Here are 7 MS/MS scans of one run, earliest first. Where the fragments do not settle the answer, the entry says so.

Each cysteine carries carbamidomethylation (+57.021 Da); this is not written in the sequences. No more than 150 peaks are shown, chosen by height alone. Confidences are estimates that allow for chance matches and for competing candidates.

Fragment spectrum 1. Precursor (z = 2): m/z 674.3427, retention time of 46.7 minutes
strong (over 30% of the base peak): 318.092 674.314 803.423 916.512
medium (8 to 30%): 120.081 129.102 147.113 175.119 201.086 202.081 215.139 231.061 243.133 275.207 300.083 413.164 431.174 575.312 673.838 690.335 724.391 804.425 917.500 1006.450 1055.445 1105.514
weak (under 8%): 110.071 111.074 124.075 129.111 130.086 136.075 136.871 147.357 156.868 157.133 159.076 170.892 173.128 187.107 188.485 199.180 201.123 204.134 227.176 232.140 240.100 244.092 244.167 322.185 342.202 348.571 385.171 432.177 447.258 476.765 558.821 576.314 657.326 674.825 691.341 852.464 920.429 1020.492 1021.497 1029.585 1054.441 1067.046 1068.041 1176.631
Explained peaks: 129.102 [y1-H2O], 130.086 [y1-NH3], 147.113 [y1], 173.128 [SI-CO internal], 199.180 [II-CO internal], 201.123 [SI internal], 227.176 [II internal], 231.061 [b2], 244.092 [DGA internal], 275.207 [y2], 300.083 [b3-H2O], 318.092 [b3], 342.202 [ILD internal], 413.164 [b4-H2O], 431.174 [b4], 432.177 [b4 isotope], 447.258 [y4], 558.821 [y11 2+], 575.312 [y6], 576.314 [y6 isotope], 673.838 [p 2+], 690.335 [y7], 691.341 [y7 isotope], 803.423 [y8], 804.425 [y8 isotope], 916.512 [y9], 1029.585 [y10]
Putative IDs:
* DDSIILDGAGDKK as its M+1 isotope	0.99

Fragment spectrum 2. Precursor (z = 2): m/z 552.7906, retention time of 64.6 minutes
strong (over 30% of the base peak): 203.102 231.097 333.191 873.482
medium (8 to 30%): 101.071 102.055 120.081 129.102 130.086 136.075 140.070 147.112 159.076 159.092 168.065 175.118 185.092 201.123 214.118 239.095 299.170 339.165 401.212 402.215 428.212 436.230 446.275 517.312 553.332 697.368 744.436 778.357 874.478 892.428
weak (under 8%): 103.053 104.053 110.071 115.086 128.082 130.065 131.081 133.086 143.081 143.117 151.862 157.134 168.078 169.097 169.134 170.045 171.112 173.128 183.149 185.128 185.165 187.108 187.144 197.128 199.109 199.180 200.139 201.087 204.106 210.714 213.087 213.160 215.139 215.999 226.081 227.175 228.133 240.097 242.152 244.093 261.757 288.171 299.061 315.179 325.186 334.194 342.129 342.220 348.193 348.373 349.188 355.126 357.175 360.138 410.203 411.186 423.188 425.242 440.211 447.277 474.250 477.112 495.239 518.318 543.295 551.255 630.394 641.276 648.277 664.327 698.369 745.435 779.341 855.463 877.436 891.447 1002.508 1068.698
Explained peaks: 102.055 [Imm-E], 129.102 [y1-H2O], 130.086 [y1-NH3], 147.112 [y1], 157.134 [IA-CO internal], 159.092 [Imm-W], 185.128 [IA internal], 200.139 [NI-CO internal], 203.102 [a2], 204.106 [a2 isotope], 213.087 [b2-H2O], 226.081 [EN-H2O internal], 228.133 [NI internal], 231.097 [b2], 244.093 [EN internal], 299.170 [NIA internal], 315.179 [y2-H2O], 333.191 [y2], 334.194 [y2 isotope], 339.165 [ENI-H2O internal], 342.129 [b3-H2O], 357.175 [ENI internal], 360.138 [b3], 428.212 [ENIA internal], 446.275 [y3], 447.277 [y3 isotope], 517.312 [y4], 518.318 [y4 isotope], 630.394 [y5], 641.276 [b6-NH3], 744.436 [y6], 745.435 [y6 isotope], 855.463 [y7-H2O], 873.482 [y7], 874.478 [y7 isotope]
Putative IDs:
* TEENIAIWK as its M+1 isotope	0.99

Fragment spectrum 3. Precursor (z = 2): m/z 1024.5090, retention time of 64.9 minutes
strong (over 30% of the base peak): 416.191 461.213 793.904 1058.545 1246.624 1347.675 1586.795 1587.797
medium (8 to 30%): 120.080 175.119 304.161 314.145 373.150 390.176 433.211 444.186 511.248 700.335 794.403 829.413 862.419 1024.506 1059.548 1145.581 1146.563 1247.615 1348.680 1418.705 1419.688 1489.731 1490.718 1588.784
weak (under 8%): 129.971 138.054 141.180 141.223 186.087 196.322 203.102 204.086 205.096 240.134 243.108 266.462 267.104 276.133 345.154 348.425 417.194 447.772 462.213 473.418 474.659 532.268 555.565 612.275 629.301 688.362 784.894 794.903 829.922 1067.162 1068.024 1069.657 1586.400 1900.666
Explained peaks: 120.080 [Imm-F], 175.119 [y1], 186.087 [AN internal], 203.102 [TT internal], 205.096 [b2], 240.134 [APA internal], 243.108 [GAN internal], 276.133 [b3], 304.161 [y2], 314.145 [GANA internal], 373.150 [b4-NH3], 390.176 [b4], 433.211 [y3], 444.186 [b5-NH3], 461.213 [b5], 462.213 [b5 isotope], 532.268 [y4], 612.275 [b7-NH3], 629.301 [b7], 688.362 [y6], 700.335 [b8], 784.894 [y16-H2O 2+], 793.904 [y16 2+], 794.403 [y16 2+ isotope], 794.903 [y16 2+ 2nd isotope], 829.413 [y17 2+], 829.922 [y17 2+ isotope], 862.419 [y8], 1058.545 [y10], 1059.548 [y10 isotope], 1145.581 [y11], 1246.624 [y12], 1347.675 [y13], 1348.680 [y13 isotope], 1418.705 [y14], 1489.731 [y15], 1586.795 [y16], 1587.797 [y16 isotope]
Putative IDs:
* FGANAPAATTSPVSSGVVEER as its M+1 isotope	0.99

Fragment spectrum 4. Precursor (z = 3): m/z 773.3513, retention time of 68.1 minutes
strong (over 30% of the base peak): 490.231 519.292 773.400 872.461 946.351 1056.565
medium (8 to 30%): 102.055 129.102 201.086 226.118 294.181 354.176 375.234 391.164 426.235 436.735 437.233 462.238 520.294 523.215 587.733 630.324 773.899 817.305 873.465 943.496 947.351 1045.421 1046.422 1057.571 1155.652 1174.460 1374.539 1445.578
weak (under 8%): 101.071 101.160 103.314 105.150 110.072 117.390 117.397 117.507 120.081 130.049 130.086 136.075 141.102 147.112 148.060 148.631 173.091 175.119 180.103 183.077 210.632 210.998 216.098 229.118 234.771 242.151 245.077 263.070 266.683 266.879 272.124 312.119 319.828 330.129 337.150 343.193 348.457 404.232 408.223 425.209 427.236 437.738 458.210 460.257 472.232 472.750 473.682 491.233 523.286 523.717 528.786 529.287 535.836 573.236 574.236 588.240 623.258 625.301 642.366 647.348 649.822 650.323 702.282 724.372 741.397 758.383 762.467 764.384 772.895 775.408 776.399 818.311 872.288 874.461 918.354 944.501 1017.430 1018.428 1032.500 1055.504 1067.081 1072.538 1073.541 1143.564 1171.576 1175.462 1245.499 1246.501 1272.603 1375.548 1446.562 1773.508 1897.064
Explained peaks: 101.071 [Imm-Q], 102.055 [Imm-E], 120.081 [Imm-F], 129.102 [y1-H2O], 130.086 [y1-NH3], 147.112 [y1], 173.091 [EA-CO internal], 183.077 [EA-H2O internal], 201.086 [EA internal], 226.118 [PQ internal], 229.118 [EV internal], 245.077 [DE internal], 272.124 [AEA internal], 294.181 [y2], 312.119 [EAE-H2O internal], 330.129 [EAE internal], 354.176 [PQQ internal], 436.735 [y7 2+], 437.233 [y7 2+ isotope], 437.738 [y7 2+ 2nd isotope], 458.210 [b3], 473.682 [b7 2+], 519.292 [y4], 520.294 [y4 isotope], 523.215 [b8 2+], 523.717 [b8 2+ isotope], 573.236 [b4], 574.236 [b4 isotope], 587.733 [b9 2+], 588.240 [b9 2+ isotope], 623.258 [b10 2+], 630.324 [y5-NH3], 647.348 [y5], 702.282 [b5], 758.383 [y6-NH3], 775.408 [y6], 817.305 [b6], 818.311 [b6 isotope], 872.461 [y7], 873.465 [y7 isotope], 874.461 [y7 2nd isotope], 918.354 [a7], 943.496 [y8], 944.501 [y8 isotope], 946.351 [b7], 947.351 [b7 isotope], 1017.430 [a8], 1018.428 [a8 isotope], 1045.421 [b8], 1046.422 [b8 isotope], 1055.504 [y9-NH3], 1072.538 [y9], 1073.541 [y9 isotope], 1143.564 [y10], 1174.460 [b9], 1175.462 [b9 isotope], 1245.499 [b10], 1246.501 [b10 isotope], 1374.539 [b11], 1375.548 [b11 isotope], 1445.578 [b12]
Putative IDs:
* RWDDEDEVEAEAPQQPQFK as its M+1 isotope	0.99

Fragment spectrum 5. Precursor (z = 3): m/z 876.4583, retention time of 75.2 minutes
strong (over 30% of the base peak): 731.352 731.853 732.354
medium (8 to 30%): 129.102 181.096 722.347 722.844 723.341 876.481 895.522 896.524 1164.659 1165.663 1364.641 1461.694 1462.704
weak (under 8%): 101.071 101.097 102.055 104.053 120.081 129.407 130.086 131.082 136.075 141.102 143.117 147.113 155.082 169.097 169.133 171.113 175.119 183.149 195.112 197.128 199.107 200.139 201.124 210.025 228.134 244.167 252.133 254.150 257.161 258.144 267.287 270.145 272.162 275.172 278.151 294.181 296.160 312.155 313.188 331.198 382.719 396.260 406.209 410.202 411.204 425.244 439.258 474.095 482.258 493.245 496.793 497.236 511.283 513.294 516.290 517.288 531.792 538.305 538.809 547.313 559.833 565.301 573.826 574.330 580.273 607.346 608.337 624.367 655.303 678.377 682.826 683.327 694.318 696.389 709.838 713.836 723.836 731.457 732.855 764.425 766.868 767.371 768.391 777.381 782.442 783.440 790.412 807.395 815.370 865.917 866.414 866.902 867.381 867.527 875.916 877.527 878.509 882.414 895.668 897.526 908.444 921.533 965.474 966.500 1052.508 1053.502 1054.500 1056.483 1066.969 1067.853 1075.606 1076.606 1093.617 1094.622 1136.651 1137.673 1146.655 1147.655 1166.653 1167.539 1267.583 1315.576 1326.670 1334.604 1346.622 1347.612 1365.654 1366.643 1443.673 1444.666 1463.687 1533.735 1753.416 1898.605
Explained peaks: 101.071 [Imm-Q], 104.053 [Imm-M], 129.102 [y1-H2O], 130.086 [y1-NH3], 141.102 [AP-CO internal], 143.117 [IG-CO internal], 147.113 [y1], 169.097 [AP internal], 169.133 [PV-CO internal], 171.113 [IG internal], 181.096 [PT-H2O internal], 195.112 [PP internal], 197.128 [PV internal], 199.107 [PT internal], 200.139 [b2], 228.134 [LN internal], 252.133 [PTA-H2O internal], 257.161 [y2-H2O], 258.144 [y2-NH3], 270.145 [PTA internal], 275.172 [y2], 278.151 [PPT-H2O internal], 296.160 [PPT internal], 312.155 [PVD internal], 382.719 [b8-H2O 2+], 396.260 [b4], 406.209 [y3], 410.202 [PPTN internal], 411.204 [PPTN internal isotope], 439.258 [b9-H2O 2+], 482.258 [PVDIG internal], 493.245 [y4], 496.793 [b10 2+], 497.236 [PPTNS internal], 511.283 [b5], 538.305 [b11-H2O 2+], 538.809 [b11-H2O 2+ isotope], 547.313 [b11 2+], 573.826 [b12-H2O 2+], 574.330 [b12-H2O 2+ isotope], 580.273 [y5], 607.346 [b6-NH3], 624.367 [b6], 682.826 [y13 2+], 683.327 [y13 2+ isotope], 694.318 [y6], 722.347 [y14-H2O 2+], 722.844 [y14-NH3 2+], 723.341 [y14-NH3 2+ isotope], 723.836 [y14-NH3 2+ 2nd isotope], 731.352 [y14 2+], 731.853 [y14 2+ isotope], 732.354 [y14 2+ 2nd isotope], 732.855 [y14 2+ 3rd isotope], 764.425 [b8-H2O], 766.868 [y15 2+], 767.371 [y15 2+ isotope], 782.442 [b8], 783.440 [b8 isotope], 807.395 [y7], 865.917 [y17 2+], 866.414 [y17 2+ isotope], 867.527 [a9], 878.509 [b9-NH3], 895.522 [b9], 896.524 [b9 isotope], 897.526 [b9 2nd isotope], 908.444 [y8], 965.474 [y9], 1052.508 [y10], 1053.502 [y10 isotope], 1054.500 [y10 2nd isotope], 1075.606 [b11-H2O], 1076.606 [b11-H2O isotope], 1093.617 [b11], 1094.622 [b11 isotope], 1146.655 [b12-H2O], 1147.655 [b12-H2O isotope], 1164.659 [b12], 1165.663 [b12 isotope], 1267.583 [y12], 1346.622 [y13-H2O], 1347.612 [y13-NH3], 1364.641 [y13], 1365.654 [y13 isotope], 1443.673 [y14-H2O], 1444.666 [y14-NH3], 1461.694 [y14], 1462.704 [y14 isotope]
Putative IDs:
* KAPVDIGTLPTAPPTNSGTLNSSMQK as its M+2 isotope	0.99

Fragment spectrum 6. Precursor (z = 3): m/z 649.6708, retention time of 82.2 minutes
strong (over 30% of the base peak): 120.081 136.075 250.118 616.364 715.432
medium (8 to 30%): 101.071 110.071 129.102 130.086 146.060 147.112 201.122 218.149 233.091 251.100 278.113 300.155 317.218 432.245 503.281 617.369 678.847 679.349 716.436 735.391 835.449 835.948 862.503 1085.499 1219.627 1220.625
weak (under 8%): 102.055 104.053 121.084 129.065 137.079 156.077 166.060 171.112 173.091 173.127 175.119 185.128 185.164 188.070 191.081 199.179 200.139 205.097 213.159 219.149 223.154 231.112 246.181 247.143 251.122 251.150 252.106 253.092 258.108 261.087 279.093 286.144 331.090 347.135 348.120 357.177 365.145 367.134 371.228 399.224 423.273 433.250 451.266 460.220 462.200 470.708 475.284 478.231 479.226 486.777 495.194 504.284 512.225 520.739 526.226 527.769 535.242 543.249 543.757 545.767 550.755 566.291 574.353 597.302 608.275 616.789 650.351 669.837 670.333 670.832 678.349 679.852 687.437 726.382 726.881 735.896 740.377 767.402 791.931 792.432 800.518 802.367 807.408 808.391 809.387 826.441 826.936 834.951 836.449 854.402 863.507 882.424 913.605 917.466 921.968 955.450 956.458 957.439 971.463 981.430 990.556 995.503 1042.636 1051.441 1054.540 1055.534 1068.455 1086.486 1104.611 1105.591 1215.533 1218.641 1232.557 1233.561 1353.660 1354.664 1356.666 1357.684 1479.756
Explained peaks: 101.071 [Imm-Q], 110.071 [Imm-H], 120.081 [Imm-F], 121.084 [Imm-F isotope], 129.102 [y1-H2O], 130.086 [y1-NH3], 136.075 [Imm-Y], 137.079 [Imm-Y isotope], 147.112 [y1], 171.112 [VA internal], 185.128 [IA internal], 185.164 [VI-CO internal], 200.139 [y2-H2O], 201.122 [y2-NH3], 213.159 [VI internal], 218.149 [y2], 219.149 [FV-CO internal], 223.154 [IH-CO internal], 233.091 [YS-H2O internal], 247.143 [FV internal], 250.118 [a2], 251.100 [YS internal], 251.122 [a2 isotope], 251.150 [IH internal], 252.106 [YS internal isotope], 253.092 [HN(deam) internal], 261.087 [b2-NH3], 278.113 [b2], 300.155 [IAD internal], 317.218 [y3], 347.135 [b3-H2O], 348.120 [b3-NH3], 357.177 [ADVA internal], 365.145 [b3], 367.134 [HN(deam)N internal], 399.224 [VIAD internal], 432.245 [y4], 433.250 [y4 isotope], 451.266 [SIIH internal], 460.220 [b4-H2O], 470.708 [b8-NH3 2+], 478.231 [b4], 479.226 [b8 2+], 486.777 [y9-H2O 2+], 495.194 [HN(deam)NQ internal], 503.281 [y5], 504.284 [y5 isotope], 543.249 [b9 2+], 608.275 [b10-NH3 2+], 616.364 [y6], 616.789 [b10 2+], 617.369 [y6 isotope], 669.837 [y12-H2O 2+], 670.333 [y12-NH3 2+], 670.832 [y12-NH3 2+ isotope], 678.847 [y12 2+], 679.349 [y12 2+ isotope], 679.852 [y12 2+ 2nd isotope], 715.432 [y7], 716.436 [y7 isotope], 726.382 [y13-H2O 2+], 726.881 [y13-NH3 2+], 735.391 [y13 2+], 735.896 [y13 2+ isotope], 791.931 [y14 2+], 792.432 [y14 2+ isotope], 826.441 [y15-H2O 2+], 826.936 [y15-NH3 2+], 835.449 [y15 2+], 835.948 [y15 2+ isotope], 836.449 [y15 2+ 2nd isotope], 862.503 [y8], 863.507 [y8 isotope], 957.439 [b8], 990.556 [y9], 1085.499 [b9], 1104.611 [y10], 1215.533 [b10-NH3], 1219.627 [y11], 1220.625 [y11 isotope], 1232.557 [b10], 1233.561 [b10 isotope]
Putative IDs:
* NYSIIHN(deam)NQFVIADVAK	0.55
* NYSIIHNN(deam)QFVIADVAK	0.40
These differ only in where the modification sits.

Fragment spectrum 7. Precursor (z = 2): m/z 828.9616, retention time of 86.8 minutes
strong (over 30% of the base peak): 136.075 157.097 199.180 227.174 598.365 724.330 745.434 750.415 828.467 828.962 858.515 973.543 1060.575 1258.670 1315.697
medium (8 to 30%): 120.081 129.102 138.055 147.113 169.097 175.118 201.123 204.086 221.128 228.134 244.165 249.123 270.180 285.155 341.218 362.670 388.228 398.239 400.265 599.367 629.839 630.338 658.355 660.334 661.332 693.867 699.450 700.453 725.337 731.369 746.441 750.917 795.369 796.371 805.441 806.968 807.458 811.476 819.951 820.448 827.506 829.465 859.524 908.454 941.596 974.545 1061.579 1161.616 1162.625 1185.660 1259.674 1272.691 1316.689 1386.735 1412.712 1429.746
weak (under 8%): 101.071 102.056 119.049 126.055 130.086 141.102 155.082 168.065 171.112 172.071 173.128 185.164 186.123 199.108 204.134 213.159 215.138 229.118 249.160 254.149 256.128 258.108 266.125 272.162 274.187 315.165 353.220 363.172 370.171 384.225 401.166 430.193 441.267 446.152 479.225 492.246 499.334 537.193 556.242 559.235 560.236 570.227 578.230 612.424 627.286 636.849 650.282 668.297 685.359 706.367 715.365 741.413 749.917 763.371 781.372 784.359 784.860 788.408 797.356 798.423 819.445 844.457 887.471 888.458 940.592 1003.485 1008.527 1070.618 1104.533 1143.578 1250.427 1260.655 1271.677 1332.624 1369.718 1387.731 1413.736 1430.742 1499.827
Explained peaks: 120.081 [Imm-F], 155.082 [GP internal], 171.112 [PT-CO internal], 172.071 [NG internal], 175.118 [y1], 199.108 [PT internal], 199.180 [a2], 201.123 [DI-CO internal], 227.174 [b2], 228.134 [LN internal], 229.118 [DI internal], 256.128 [GPT internal], 274.187 [y2], 285.155 [LNG internal], 341.218 [b3], 370.171 [NGPT internal], 388.228 [y3], 398.239 [b4], 401.166 [PTSD internal], 598.365 [y5], 599.367 [y5 isotope], 629.839 [y11 2+], 630.338 [y11 2+ isotope], 658.355 [y12 2+], 706.367 [y13-H2O 2+], 715.365 [y13 2+], 745.434 [y6], 746.441 [y6 isotope], 781.372 [b8-NH3], 819.445 [p-H2O 2+], 819.951 [p-NH3 2+], 820.448 [p-NH3 2+ isotope], 858.515 [y7], 859.524 [y7 isotope], 973.543 [y8], 974.545 [y8 isotope], 1060.575 [y9], 1061.579 [y9 isotope], 1161.616 [y10], 1162.625 [y10 isotope], 1258.670 [y11], 1259.674 [y11 isotope], 1315.697 [y12], 1316.689 [y12 isotope], 1412.712 [y13-NH3], 1429.746 [y13], 1430.742 [y13 isotope]
Putative IDs:
* LLNGPTSDIFPINVR as its M+1 isotope	0.99

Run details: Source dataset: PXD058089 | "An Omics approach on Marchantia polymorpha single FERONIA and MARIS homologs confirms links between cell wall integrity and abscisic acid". The sample was taken from Marchantia polymorpha. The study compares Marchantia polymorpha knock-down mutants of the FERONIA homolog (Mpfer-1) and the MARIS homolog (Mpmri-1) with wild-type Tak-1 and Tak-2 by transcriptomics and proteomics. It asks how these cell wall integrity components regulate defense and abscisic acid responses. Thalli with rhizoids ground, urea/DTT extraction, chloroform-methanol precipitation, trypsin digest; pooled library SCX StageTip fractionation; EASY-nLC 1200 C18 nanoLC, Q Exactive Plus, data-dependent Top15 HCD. Experimental condition: run type: fraction series; material: thallus with rhizoids; pooled conditions: Tak-1, Tak-2, Mpfer-1, Mpmri-1; extract: strong cation exchange fractionation; fraction: SCX fraction 6. Digestion was done with trypsin. The instrument in this experiment was Q Exactive Plus; ions were fragmented by HCD.